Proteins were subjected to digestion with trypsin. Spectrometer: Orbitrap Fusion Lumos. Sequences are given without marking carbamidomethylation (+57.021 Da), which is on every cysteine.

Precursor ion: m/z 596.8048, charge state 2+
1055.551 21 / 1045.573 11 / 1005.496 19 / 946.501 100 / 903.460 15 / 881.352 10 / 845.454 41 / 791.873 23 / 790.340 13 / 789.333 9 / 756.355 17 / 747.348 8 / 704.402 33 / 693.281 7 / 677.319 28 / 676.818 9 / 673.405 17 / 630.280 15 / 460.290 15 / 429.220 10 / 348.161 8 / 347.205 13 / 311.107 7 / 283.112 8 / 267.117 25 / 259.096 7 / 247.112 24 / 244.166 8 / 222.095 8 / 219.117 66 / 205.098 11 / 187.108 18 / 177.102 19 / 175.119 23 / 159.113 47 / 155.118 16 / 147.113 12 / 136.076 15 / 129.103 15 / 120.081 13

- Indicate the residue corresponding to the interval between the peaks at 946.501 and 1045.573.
  The gap equals 99.072 and corresponds to valine (V), which has a residue mass of 99.068.

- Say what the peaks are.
  175.119  y1 +R
347.205  y3 +TA
460.290  y4 +I
673.405  y6 +NV
845.454  y8 +GD
946.501  y9 +T
1045.573  y10 +V
247.112  b2 +M[Oxidation]V
348.161  b3 +T
219.117  a2

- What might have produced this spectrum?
  M[Oxidation]VTGDNVITAR [99%]